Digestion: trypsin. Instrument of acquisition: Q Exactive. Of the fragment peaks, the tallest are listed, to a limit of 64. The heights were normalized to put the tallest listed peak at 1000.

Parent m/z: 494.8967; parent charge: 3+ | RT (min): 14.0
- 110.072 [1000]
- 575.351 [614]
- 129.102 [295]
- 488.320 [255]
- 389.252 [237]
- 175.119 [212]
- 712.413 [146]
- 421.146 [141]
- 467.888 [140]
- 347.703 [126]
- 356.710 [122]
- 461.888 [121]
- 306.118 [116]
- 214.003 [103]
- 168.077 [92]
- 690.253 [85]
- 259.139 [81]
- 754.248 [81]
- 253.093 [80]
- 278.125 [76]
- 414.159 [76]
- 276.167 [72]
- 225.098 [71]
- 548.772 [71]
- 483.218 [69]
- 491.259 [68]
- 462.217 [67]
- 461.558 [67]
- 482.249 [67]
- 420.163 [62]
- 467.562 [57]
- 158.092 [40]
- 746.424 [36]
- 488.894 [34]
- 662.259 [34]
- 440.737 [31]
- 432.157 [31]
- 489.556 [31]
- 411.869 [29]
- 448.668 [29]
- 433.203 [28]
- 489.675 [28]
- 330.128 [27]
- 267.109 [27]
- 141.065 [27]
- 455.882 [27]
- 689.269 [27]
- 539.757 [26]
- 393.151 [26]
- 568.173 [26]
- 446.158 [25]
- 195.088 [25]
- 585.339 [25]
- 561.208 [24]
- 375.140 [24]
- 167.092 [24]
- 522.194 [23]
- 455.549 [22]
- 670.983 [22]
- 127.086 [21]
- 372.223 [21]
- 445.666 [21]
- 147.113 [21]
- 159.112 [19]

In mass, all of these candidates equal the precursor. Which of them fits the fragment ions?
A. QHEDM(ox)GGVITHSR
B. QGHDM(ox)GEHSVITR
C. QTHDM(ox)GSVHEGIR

B: QGHDM(ox)GEHSVITR. The b and y ions that match come to 3 for A, 7 for B and 1 for C.

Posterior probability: 99%
Marked peaks:
- imm H, 110.072
- a2, 158.092
- GH-CO internal, 167.092
- b2-H2O, 168.077
- y1, 175.119
- GH internal, 195.088
- HS internal, 225.098
- HD internal, 253.093
- y2-NH3, 259.139
- EH internal, 267.109
- y2, 276.167
- b3-NH3, 306.118
- y6-H2O 2+, 347.703
- y6 2+, 356.710
- y3-NH3, 372.223
- y3, 389.252
- b4-H2O, 420.163
- b4-NH3, 421.146
- y11 3+, 433.203
- y8-H2O 2+, 440.737
- b8-H2O 2+, 445.666
- b8-NH3 2+, 446.158
- y4, 488.320
- precursor-H2O 3+, 488.894
- b9-NH3 2+, 489.675
- y5, 575.351
- y6, 712.413
- b7-NH3, 754.248